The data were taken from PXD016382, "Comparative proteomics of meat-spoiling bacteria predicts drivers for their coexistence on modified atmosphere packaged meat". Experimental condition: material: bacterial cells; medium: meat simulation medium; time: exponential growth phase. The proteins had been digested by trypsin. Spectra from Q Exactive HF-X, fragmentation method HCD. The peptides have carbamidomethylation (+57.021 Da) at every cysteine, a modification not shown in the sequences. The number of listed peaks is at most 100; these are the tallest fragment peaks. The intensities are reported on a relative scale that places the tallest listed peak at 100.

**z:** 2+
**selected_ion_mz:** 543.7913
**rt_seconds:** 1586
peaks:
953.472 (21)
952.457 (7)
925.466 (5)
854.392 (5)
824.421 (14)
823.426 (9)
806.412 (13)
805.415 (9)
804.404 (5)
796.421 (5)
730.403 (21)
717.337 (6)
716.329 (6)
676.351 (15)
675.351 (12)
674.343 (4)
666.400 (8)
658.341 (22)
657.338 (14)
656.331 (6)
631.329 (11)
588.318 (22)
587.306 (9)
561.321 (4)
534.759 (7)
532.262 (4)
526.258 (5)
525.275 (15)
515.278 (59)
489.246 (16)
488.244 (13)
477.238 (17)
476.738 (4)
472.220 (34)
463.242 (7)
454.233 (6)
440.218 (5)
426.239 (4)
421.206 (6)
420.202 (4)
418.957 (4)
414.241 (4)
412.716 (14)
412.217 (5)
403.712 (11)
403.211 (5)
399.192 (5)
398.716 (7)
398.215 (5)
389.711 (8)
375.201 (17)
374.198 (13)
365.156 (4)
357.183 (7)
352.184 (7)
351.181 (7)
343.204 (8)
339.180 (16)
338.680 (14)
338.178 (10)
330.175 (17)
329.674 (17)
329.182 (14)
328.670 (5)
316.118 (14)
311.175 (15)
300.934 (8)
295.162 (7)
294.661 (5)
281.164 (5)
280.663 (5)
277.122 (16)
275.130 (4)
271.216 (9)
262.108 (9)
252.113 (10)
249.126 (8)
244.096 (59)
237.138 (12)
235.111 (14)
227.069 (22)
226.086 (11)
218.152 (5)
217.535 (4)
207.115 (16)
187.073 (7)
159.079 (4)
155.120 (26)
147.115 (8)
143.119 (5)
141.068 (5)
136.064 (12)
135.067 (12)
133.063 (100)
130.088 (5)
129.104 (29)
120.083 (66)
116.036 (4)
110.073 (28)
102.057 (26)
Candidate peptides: {"ADGIVVM[Oxidation]HTK": "90%"}
Modifications: oxidation on M7 | Elemental formula: C46H79N13O15S | Precursor mass error: +13.0 ppm | Matched intensity: 16% | Protein: Dihydrofolate reductase (dfrA, A0A1D2KV79) | Protein positions: 70-79 | Neutral mass: 1085.568 Da
Fragment assignments:
147.115  y1
532.262  y4
631.329  y5
730.403  y6
187.073  b2
244.096  b3
357.183  b4
129.104  y1-H2O
130.088  y1-NH3
666.400  y6-CH4SO
226.086  b3-H2O
159.079  a2
110.073  imm H